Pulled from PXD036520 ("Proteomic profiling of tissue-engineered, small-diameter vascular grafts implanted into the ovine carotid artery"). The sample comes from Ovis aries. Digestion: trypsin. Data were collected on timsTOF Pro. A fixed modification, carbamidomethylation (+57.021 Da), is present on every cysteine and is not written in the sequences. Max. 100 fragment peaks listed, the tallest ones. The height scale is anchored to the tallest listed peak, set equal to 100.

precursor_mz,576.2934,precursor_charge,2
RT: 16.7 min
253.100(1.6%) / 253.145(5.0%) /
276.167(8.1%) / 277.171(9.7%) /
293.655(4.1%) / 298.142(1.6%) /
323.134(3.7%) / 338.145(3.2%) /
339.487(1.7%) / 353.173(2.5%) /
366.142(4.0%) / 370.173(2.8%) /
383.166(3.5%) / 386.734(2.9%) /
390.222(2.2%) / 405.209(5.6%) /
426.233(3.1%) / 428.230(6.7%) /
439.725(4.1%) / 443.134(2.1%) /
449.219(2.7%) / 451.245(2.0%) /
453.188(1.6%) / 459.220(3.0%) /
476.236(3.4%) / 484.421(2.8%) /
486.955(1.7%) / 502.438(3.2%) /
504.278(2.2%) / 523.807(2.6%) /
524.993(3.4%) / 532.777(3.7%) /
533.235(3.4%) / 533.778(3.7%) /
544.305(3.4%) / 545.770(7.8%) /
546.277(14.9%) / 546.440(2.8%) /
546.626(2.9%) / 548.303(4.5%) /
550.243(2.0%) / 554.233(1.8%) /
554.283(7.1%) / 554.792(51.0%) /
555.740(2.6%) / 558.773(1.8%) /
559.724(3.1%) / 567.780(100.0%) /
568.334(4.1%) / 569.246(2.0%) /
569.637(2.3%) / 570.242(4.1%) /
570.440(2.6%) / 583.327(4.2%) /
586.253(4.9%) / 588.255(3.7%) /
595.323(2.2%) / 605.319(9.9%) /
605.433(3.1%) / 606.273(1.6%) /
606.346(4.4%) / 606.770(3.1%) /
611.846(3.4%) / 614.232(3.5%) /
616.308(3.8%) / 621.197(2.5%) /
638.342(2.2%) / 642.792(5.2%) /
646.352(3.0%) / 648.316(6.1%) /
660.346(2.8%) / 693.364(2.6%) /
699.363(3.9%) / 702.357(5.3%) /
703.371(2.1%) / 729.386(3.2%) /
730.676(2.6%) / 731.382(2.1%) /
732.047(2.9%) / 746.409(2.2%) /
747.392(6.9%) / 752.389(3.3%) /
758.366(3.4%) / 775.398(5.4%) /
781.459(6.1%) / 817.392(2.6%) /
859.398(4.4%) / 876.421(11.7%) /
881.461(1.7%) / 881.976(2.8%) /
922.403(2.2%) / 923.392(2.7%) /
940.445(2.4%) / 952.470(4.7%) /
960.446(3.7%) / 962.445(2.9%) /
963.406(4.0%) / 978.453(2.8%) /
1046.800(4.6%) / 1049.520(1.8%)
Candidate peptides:
- [Carbamyl]-RAEFTVETR (prob. 0.70)
- something unlisted (prob. 0.30)
Measured neutral mass: 1150.572 Da
Annotation: [(276.167, "y2"), (405.209, "y3"), (504.278, "y4"), (605.319, "y5"), (752.389, "y6"), (952.470, "y8"), (648.316, "b5"), (747.392, "b6"), (876.421, "b7"), (253.145, "b2-H2O"), (383.166, "b3-NH3"), (859.398, "b7-NH3"), (960.446, "b8-NH3"), (567.780, "parent-NH3^2+")]